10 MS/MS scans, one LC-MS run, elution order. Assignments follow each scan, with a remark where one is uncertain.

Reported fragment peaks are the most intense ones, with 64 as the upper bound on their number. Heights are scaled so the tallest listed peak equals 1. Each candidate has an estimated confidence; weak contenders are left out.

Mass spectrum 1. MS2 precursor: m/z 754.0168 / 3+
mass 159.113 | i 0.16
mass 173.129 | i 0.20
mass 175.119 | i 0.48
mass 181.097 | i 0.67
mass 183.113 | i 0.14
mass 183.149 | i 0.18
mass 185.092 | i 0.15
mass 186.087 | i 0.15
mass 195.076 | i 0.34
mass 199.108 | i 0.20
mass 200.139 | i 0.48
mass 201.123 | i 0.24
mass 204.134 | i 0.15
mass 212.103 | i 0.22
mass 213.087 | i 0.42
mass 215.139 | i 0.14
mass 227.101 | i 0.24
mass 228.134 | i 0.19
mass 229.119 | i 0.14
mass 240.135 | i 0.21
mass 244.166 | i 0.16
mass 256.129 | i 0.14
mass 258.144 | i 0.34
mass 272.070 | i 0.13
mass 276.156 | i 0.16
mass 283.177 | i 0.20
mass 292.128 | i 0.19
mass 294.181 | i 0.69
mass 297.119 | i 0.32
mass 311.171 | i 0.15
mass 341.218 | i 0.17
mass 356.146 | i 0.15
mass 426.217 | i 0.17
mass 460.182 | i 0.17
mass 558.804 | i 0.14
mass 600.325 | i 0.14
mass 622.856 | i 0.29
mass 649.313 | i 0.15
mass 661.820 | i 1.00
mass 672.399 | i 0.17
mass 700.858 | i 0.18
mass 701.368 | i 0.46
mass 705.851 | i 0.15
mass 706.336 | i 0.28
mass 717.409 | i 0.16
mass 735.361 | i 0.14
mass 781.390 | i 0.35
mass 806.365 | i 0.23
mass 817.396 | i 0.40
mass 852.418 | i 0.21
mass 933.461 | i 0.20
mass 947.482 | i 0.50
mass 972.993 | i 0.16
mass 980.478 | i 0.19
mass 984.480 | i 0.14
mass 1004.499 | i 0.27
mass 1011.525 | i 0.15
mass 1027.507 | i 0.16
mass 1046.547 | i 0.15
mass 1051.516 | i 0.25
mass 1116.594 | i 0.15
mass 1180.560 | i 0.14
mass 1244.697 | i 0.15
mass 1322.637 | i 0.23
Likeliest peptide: [Carbamidomethyl]-ASFNHFDKDHGGALGPEEFK (very weak) or ASFNHFDKDH[Carbamidomethyl]GGALGPEEFK (very weak) or ASFNH[Carbamidomethyl]FDKDHGGALGPEEFK (very weak)
Neutral mass: 2259.029 Da
Fragment assignments (top candidate): y2+ = 294.18, b4-NH3+ = 460.18, y5+ = 649.31, y6+ = 706.34, b15++ = 806.37, y9+ = 947.48, y10+ = 1004.50

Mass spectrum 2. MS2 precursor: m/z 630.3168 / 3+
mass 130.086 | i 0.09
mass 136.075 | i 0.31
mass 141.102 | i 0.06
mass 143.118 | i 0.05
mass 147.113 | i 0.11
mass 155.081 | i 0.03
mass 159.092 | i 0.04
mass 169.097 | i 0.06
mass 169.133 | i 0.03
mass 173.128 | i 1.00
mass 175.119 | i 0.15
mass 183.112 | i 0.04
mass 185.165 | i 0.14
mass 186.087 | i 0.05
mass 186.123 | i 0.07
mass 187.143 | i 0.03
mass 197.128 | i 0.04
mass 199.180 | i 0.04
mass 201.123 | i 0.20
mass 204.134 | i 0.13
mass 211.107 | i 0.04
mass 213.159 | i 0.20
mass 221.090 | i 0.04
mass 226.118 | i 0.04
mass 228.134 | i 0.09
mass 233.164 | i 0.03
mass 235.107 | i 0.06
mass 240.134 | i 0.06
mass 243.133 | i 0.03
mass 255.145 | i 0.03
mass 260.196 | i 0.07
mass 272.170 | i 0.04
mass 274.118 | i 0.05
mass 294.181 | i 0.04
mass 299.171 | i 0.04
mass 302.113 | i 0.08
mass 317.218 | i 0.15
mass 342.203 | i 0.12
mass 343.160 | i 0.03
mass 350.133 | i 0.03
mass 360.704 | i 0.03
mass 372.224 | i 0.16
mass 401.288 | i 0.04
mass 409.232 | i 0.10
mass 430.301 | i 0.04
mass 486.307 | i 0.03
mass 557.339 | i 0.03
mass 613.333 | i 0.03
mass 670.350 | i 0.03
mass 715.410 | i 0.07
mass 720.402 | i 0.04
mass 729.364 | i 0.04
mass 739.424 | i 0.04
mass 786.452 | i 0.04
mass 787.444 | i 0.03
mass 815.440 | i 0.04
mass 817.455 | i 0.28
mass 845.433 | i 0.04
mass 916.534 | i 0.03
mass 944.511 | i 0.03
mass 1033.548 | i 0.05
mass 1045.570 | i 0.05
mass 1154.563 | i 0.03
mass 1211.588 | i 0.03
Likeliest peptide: SIYGEKFEDENFILK[Carbamidomethyl] (very weak)
Neutral mass: 1887.929 Da
Fragment assignments: imm. Y = 136.08, a2+ = 173.13, b2-H2O+ = 183.11, y1-H2O+ = 186.12, b2+ = 201.12, y1+ = 204.13, y2+ = 317.22, int(YGE) = 350.13, y3+ = 430.30, y10++ = 670.35, y9+ = 1211.59

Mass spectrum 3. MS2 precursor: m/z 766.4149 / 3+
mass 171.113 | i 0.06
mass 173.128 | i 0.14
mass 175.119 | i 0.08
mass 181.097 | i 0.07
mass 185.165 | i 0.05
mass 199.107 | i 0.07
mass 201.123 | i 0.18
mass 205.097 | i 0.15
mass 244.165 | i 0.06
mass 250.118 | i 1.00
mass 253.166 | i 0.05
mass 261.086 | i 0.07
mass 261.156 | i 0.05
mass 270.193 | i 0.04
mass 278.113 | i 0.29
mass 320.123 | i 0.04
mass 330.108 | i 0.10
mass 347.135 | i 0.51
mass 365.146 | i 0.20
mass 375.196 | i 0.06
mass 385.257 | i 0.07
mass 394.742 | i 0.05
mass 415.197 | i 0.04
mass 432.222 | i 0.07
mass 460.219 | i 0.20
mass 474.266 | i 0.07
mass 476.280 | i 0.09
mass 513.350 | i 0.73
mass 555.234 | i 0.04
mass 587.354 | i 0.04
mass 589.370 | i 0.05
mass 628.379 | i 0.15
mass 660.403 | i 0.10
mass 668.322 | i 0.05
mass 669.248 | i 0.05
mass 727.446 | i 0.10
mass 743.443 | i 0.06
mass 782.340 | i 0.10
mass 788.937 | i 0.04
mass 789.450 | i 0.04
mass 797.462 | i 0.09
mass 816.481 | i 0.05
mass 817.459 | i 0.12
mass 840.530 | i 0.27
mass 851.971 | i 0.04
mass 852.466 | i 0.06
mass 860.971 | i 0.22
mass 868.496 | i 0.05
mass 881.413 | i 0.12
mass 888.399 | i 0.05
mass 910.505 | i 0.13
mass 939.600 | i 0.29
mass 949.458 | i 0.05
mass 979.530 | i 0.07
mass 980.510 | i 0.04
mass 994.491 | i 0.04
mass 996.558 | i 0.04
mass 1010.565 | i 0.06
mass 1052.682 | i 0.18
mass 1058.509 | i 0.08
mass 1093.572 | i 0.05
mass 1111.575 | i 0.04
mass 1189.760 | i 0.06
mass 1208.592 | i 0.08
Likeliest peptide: [Carbamidomethyl]-GYSLVSGGTDNHLVLVDLRPK (moderate)
Neutral mass: 2296.223 Da
Fragment assignments: int(SL-CO) = 173.13, int(SL) = 201.12, y2+ = 244.17, a2+ = 250.12, int(LR) = 270.19, b2+ = 278.11, b3-H2O+ = 347.14, b3+ = 365.15, b4-H2O+ = 460.22, y4+ = 513.35, y5+ = 628.38, y6+ = 727.45, y14++ = 788.94, y15++ = 817.46, y7+ = 840.53, y16-H2O++ = 851.97, y16-H2O++ 13C = 852.47, y16++ = 860.97, y17++ = 910.51, y8+ = 939.60, y19++ = 1010.57, y9+ = 1052.68

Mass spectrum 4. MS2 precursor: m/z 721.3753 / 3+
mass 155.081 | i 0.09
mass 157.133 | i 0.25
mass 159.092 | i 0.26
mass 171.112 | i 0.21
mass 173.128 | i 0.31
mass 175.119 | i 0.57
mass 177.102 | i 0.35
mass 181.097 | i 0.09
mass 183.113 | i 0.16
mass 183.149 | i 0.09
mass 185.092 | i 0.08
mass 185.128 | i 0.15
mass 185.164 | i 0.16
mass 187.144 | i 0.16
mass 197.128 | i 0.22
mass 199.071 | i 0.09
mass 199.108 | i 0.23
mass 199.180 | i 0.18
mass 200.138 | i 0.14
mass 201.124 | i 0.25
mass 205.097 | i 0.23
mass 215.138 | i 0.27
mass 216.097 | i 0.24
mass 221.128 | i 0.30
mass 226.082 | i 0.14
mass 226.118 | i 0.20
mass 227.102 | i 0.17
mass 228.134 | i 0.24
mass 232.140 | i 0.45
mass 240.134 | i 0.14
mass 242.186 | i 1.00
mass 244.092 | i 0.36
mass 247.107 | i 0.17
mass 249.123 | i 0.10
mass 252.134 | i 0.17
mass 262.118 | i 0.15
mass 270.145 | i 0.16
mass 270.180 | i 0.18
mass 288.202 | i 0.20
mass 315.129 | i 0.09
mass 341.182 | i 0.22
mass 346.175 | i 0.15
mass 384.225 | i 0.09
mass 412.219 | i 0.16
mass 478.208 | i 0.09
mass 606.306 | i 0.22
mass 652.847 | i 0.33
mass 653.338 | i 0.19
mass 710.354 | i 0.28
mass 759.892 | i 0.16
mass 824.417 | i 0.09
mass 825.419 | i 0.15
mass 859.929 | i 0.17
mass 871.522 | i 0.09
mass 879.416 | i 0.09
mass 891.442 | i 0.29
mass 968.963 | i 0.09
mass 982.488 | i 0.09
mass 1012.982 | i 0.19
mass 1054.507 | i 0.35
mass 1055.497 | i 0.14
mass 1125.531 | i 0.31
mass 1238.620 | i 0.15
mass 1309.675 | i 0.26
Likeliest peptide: [Carbamidomethyl]-VINEPTAAALAYGLDKSEDK (moderate)
Neutral mass: 2161.104 Da
Fragment assignments: a2+ = 242.19, int(PTA-H2O) = 252.13, int(PTA) = 270.15, b2+ = 270.18, int(PTAA) = 341.18, b3+ = 384.23, int(PTAAA) = 412.22, y4+ = 478.21, y5+ = 606.31, y16++ = 825.42, y8+ = 891.44, y9+ = 1054.51, y10+ = 1125.53, y11+ = 1238.62, y12+ = 1309.68

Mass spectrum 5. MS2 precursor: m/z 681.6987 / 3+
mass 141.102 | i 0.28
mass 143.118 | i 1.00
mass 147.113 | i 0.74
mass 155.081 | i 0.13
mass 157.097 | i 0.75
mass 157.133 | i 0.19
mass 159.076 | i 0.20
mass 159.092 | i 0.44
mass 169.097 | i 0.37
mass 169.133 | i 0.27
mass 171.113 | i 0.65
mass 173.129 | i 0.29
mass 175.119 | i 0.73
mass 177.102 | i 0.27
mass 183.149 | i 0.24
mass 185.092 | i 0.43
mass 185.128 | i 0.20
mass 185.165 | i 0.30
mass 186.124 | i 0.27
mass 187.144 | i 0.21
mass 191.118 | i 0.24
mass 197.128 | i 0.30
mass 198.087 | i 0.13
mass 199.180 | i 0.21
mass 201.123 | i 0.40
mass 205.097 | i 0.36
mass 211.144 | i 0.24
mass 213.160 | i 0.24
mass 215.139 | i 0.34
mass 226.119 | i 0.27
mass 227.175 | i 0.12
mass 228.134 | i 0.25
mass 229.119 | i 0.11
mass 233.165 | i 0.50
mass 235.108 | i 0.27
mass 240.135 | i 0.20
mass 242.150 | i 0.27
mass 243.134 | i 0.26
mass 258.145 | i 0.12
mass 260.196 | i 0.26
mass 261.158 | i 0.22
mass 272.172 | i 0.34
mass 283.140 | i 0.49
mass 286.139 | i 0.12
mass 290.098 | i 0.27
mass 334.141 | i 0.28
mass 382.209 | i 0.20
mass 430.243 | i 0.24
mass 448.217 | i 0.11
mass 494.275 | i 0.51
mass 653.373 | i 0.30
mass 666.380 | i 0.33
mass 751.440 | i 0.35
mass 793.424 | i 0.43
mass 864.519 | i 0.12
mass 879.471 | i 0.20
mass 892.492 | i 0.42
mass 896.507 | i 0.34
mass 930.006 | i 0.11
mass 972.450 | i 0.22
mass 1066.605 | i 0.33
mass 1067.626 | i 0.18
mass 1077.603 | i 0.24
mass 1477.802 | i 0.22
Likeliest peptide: SPPGQVTEAVK[Carbamidomethyl]VAIDVGYR (weak)
Neutral mass: 2042.074 Da
Fragment assignments: a2+ = 157.10, y1+ = 175.12, b2+ = 185.09, y4+ = 494.28, y7+ = 793.42, y8+ = 892.49, y17++ = 930.01, y9+ = 1077.60, y13+ = 1477.80

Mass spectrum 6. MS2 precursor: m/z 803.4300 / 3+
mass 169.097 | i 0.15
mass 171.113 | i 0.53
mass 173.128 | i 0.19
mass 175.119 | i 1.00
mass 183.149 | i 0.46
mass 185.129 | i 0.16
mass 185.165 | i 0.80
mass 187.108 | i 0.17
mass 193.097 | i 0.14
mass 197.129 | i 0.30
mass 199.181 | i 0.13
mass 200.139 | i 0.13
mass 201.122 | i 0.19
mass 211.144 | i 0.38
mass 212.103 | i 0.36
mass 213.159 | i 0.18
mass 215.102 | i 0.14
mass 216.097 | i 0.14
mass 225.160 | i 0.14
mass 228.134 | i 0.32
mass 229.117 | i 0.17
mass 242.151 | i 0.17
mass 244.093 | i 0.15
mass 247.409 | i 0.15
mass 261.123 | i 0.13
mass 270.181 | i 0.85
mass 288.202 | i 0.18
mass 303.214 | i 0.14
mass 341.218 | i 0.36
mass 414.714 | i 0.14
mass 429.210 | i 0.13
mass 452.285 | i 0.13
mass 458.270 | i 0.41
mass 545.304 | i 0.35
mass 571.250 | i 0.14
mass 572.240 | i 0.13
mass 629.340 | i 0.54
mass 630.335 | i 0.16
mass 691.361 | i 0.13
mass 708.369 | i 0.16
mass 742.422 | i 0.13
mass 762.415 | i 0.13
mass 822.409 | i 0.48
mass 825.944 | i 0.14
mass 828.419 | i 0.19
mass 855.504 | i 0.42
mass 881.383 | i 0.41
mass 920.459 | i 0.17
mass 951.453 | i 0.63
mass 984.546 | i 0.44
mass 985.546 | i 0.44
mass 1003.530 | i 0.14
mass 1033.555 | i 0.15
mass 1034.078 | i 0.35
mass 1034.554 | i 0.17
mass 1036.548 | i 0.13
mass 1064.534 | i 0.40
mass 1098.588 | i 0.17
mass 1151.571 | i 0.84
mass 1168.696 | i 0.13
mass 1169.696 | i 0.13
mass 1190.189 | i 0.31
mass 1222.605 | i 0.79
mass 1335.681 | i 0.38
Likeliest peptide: QN[Deamidated]GRDPPDPYVSLLLLPDKNR (strong)
Modifications: deamidation on N2
Monoisotopic mass: 2407.2496 Da
Matched intensity: 18%
Backbone bonds with an ion: 9 of 20
Species: Homo sapiens
Neutral mass: 2407.268 Da
Order not shown by the fragments: Q1-N2, G3-D5, P6-D8, P9-Y10, S12-L14, P17-N20
Fragment assignments: y1+ = 175.12, a2+ = 216.10, b2+ = 244.09, b10++ = 571.25, b5+ = 572.24, y5+ = 629.34, y6+ = 742.42, y7+ = 855.50, b8+ = 881.38, y10+ = 1168.70, y10+ 13C = 1169.70

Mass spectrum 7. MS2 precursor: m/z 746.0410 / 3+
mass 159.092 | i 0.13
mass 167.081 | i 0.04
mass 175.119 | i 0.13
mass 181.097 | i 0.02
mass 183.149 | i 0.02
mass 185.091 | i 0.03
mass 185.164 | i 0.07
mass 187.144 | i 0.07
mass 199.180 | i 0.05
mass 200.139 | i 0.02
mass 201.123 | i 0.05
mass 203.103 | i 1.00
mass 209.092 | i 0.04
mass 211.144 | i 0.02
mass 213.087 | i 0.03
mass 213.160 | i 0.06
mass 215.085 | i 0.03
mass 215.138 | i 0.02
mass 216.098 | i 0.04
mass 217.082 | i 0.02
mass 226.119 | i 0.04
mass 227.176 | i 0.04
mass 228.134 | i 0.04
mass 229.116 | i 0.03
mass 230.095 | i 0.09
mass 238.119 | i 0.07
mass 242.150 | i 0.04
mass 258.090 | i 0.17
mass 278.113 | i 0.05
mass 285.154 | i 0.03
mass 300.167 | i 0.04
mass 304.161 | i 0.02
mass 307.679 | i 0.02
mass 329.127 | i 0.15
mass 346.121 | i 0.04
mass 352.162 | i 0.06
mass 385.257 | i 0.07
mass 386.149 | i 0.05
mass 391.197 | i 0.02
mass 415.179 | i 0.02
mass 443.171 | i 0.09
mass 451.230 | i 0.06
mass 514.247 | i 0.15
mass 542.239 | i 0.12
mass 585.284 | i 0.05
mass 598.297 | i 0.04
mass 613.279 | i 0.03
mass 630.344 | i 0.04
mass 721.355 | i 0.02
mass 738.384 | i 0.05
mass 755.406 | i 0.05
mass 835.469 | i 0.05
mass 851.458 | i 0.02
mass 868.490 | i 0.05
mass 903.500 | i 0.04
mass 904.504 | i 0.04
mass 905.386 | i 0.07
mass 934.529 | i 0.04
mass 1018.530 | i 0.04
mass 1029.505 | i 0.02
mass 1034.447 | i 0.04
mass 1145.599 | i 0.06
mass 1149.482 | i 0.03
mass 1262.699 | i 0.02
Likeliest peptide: IVGNSGLNIYNLYAPC[Carbamidomethyl]AGGVPS (weak)
Neutral mass: 2235.101 Da
Fragment assignments: y2-H2O+ = 185.09, a2+ = 185.16, y2+ = 203.10, b2+ = 213.16, int(GLN) = 285.15, int(APC[Carbamidomethyl]) = 329.13, int(C[Carbamidomethyl]AGG) = 346.12, int(PC[Carbamidomethyl]AG) = 386.15, int(NIY) = 391.20, int(PC[Carbamidomethyl]AGG) = 443.17, int(PC[Carbamidomethyl]AGGV) = 542.24, b8-NH3+ = 738.38, b8+ = 755.41, b9-NH3+ = 851.46, b9+ = 868.49, b11+ = 1145.60

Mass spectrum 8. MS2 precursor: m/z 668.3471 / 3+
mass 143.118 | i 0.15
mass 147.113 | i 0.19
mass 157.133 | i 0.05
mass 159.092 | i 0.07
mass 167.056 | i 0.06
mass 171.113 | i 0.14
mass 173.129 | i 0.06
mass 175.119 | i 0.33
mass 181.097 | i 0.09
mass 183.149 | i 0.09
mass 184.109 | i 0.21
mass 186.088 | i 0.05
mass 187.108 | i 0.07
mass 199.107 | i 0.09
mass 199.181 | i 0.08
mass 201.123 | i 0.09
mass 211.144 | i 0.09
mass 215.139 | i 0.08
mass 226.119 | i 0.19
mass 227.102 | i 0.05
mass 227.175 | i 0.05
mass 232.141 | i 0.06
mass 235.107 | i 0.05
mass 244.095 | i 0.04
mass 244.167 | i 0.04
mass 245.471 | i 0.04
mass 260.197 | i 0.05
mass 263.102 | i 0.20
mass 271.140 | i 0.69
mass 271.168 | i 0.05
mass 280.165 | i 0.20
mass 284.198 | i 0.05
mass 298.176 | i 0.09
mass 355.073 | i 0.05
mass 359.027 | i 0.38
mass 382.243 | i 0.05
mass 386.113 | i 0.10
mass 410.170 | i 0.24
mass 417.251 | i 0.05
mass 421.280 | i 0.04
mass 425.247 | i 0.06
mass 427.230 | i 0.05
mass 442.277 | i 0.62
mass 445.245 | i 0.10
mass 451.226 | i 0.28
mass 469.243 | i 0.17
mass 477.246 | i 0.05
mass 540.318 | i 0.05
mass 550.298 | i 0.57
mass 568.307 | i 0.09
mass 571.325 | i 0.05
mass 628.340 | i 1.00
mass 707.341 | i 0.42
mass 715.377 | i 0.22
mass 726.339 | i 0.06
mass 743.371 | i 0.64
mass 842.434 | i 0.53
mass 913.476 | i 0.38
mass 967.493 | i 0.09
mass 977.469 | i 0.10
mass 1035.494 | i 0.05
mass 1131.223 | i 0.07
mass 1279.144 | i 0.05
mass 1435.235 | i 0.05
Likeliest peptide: [Carbamidomethyl]-VNPTVFFDIAVDGEPLGR (moderate)
Neutral mass: 2002.019 Da
Fragment assignments: int(AV-CO) = 143.12, int(AV) = 171.11, int(TV-CO) = 173.13, y1+ = 175.12, int(PT-H2O) = 181.10, int(PL-CO) = 183.15, int(PT) = 199.11, int(TV) = 201.12, int(PL) = 211.14, int(EP) = 227.10, y2+ = 232.14, int(FD-CO) = 235.11, int(FD) = 263.10, b2+ = 271.14, int(PTV-H2O) = 280.17, int(IAV) = 284.20, int(PTV) = 298.18, int(FFD) = 410.17, y4-NH3+ = 425.25, y4+ = 442.28, int(PTVF) = 445.25, b4-H2O+ = 451.23, b4+ = 469.24, b5-H2O+ = 550.30, b5+ = 568.31, y5+ = 571.33, y6+ = 628.34, int(PTVFFD) = 707.34, b6+ = 715.38, y7-NH3+ = 726.34, y7+ = 743.37, y8+ = 842.43, y9+ = 913.48, b8+ = 977.47

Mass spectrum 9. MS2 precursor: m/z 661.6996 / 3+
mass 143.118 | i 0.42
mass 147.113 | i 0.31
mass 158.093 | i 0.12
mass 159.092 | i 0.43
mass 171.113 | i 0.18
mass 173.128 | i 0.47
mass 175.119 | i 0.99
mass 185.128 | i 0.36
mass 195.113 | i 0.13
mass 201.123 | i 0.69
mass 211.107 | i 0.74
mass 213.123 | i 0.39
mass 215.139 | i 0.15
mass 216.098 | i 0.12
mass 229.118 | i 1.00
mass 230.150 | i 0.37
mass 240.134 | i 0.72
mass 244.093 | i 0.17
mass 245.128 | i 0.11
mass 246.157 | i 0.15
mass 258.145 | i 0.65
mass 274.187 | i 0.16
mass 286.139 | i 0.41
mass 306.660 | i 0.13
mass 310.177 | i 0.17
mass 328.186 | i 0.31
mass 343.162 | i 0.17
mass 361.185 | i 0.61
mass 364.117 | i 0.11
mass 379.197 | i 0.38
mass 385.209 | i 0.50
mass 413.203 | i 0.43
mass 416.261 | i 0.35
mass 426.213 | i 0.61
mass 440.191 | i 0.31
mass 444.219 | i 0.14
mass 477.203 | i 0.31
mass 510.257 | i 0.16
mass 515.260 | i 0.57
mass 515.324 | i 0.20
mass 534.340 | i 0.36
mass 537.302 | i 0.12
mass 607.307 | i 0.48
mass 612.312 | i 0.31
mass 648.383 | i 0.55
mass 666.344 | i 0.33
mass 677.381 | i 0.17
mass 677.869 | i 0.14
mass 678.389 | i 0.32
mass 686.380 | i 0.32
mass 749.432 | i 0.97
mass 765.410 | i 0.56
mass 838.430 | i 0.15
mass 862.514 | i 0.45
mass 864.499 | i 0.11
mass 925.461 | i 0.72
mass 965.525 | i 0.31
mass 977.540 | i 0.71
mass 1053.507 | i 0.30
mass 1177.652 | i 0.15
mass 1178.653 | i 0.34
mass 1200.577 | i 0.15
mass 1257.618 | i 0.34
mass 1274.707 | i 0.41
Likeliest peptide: [Carbamidomethyl]-VTWAPPPSIDLTNFLVR (moderate)
Neutral mass: 1982.077 Da
Fragment assignments: y1-NH3+ = 158.09, imm. W = 159.09, int(SI-CO) = 173.13, y1+ = 175.12, int(PP) = 195.11, int(SI) = 201.12, int(LT) = 215.14, int(TN) = 216.10, int(ID) = 229.12, a2+ = 230.15, b2-H2O+ = 240.13, b2+ = 258.15, y2+ = 274.19, int(PPPS) = 379.20, int(PSID) = 413.20, b3-H2O+ = 426.21, b3+ = 444.22, int(PPSID) = 510.26, b4+ = 515.26, y4+ = 534.34, y9-NH3++ = 537.30, int(PPPSID) = 607.31, b5+ = 612.31, y5+ = 648.38, y12-H2O++ = 677.38, y12-NH3++ = 677.87, y12++ = 686.38, y6+ = 749.43, y7+ = 862.51, y8+ = 977.54, y10+ = 1177.65, y11+ = 1274.71

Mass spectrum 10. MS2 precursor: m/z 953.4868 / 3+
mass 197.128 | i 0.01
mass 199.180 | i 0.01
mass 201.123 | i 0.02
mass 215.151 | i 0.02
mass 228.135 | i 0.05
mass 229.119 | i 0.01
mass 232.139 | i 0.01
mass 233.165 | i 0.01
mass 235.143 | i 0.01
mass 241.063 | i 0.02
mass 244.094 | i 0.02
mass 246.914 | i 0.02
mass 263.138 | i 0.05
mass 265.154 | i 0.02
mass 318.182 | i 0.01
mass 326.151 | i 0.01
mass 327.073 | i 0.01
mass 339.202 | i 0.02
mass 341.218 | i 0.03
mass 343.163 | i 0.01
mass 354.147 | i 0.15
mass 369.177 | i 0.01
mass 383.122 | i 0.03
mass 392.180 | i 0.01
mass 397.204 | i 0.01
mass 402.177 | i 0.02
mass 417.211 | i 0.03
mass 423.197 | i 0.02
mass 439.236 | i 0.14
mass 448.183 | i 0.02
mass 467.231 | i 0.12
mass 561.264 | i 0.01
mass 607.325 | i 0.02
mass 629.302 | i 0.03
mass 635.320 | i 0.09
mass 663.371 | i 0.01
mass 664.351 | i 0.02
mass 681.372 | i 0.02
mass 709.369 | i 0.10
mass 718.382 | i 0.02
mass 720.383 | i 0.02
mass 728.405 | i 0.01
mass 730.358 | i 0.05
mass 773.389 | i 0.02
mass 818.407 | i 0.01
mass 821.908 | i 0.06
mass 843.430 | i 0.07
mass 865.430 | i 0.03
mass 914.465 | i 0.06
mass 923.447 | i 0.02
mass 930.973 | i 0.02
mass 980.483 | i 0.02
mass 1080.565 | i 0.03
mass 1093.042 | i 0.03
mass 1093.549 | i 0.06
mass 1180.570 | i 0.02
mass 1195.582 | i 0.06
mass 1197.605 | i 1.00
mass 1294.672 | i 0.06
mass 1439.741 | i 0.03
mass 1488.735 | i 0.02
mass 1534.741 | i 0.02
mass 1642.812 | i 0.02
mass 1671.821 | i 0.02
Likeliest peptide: DGAGFLINLIDSPGH[Carbamidomethyl]VDFSSEVTAALR (weak)
Neutral mass: 2857.439 Da
Fragment assignments: int(VT) = 201.12, int(IN) = 228.14, int(ID) = 229.12, b3+ = 244.09, int(GFL) = 318.18, int(LIN) = 341.22, b5+ = 448.18, b6+ = 561.26, y14++ = 773.39, y15++ = 821.91, y16++ = 865.43, y10+ = 1080.57, y20++ = 1093.04, y20++ 13C = 1093.55, y11+ = 1195.58, y22-NH3++ = 1197.61, y12+ = 1294.67, y13+ = 1488.74, y15+ = 1642.81

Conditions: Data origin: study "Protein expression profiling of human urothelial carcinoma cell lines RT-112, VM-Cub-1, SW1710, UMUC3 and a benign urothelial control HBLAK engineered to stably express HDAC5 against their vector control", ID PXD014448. Sampled organism(s): Homo sapiens. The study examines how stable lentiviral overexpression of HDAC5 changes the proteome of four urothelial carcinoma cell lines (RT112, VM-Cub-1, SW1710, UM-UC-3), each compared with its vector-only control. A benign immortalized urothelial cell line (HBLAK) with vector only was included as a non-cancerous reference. The sample: strain: SW1710; material: cultured cells; genotype: empty vector control; health: urothelial carcinoma; medium: DMEM GlutaMAX with 10% fetal calf serum. Digestion enzyme: trypsin. The instrument in this experiment was Q Exactive; ions were fragmented by HCD.